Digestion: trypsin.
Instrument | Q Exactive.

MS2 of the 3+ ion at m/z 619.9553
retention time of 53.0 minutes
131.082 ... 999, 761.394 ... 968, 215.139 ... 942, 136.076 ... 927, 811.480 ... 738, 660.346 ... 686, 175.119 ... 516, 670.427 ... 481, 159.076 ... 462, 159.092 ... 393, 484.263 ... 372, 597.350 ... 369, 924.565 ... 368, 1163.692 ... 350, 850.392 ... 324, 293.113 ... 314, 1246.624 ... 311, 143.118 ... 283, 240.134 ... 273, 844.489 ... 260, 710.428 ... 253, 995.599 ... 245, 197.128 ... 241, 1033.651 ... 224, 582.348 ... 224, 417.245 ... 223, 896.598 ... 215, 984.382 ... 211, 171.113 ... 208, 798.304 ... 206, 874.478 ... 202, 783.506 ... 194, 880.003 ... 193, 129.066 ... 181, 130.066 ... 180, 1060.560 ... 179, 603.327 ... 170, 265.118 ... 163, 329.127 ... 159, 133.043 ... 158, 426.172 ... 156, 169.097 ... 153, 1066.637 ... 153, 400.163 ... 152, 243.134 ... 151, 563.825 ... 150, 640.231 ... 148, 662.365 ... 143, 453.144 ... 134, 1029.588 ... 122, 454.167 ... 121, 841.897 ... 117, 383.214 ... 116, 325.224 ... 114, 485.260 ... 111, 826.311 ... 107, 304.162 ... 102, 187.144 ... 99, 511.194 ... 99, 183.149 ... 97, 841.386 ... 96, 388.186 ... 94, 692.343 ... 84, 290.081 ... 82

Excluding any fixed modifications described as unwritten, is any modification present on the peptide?
Nope.

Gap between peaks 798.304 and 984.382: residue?
The residue mass of tryptophan (W) is 186.079, which matches the gap of 186.078.

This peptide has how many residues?
It contains 17 residues.

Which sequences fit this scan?
SASGDGHGEWITGWLER
Confidence: 0.99

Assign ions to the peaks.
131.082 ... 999 [a2], 761.394 ... 968 [y6], 215.139 ... 942 [?], 136.076 ... 927 [?], 811.480 ... 738 [?], 660.346 ... 686 [y5], 175.119 ... 516 [y1], 670.427 ... 481 [?], 159.076 ... 462 [b2], 159.092 ... 393 [imm W], 484.263 ... 372 [?], 597.350 ... 369 [?], 924.565 ... 368 [?], 1163.692 ... 350 [?], 850.392 ... 324 [y15^2], 293.113 ... 314 [?], 1246.624 ... 311 [y10], 143.118 ... 283 [?], 240.134 ... 273 [?], 844.489 ... 260 [?], 710.428 ... 253 [?], 995.599 ... 245 [?], 197.128 ... 241 [?], 1033.651 ... 224 [?], 582.348 ... 224 [?], 417.245 ... 223 [y3], 896.598 ... 215 [?], 984.382 ... 211 [b10], 171.113 ... 208 [?], 798.304 ... 206 [b9], 874.478 ... 202 [y7], 783.506 ... 194 [?], 880.003 ... 193 [?], 129.066 ... 181 [?], 130.066 ... 180 [?], 1060.560 ... 179 [y8], 603.327 ... 170 [y4], 265.118 ... 163 [?], 329.127 ... 159 [?], 133.043 ... 158 [?], 426.172 ... 156 [?], 169.097 ... 153 [?], 1066.637 ... 153 [?], 400.163 ... 152 [?], 243.134 ... 151 [?], 563.825 ... 150 [?], 640.231 ... 148 [?], 662.365 ... 143 [?], 453.144 ... 134 [?], 1029.588 ... 122 [?], 454.167 ... 121 [?], 841.897 ... 117 [?], 383.214 ... 116 [?], 325.224 ... 114 [?], 485.260 ... 111 [?], 826.311 ... 107 [?], 304.162 ... 102 [y2], 187.144 ... 99 [?], 511.194 ... 99 [?], 183.149 ... 97 [?], 841.386 ... 96 [y15-H2O^2], 388.186 ... 94 [?], 692.343 ... 84 [y11^2], 290.081 ... 82 [?]
Probable second peptide in the scan: EIYEC(cam)PAAITLLTAHR (3+, m/z 619.99): 243.134 b2 | 383.214 y3 | 484.263 y4 | 597.350 y5 | 710.428 y6 | 811.480 y7 | 924.565 y8 | 995.599 y9 | 1066.637 y10 | 1163.692 y11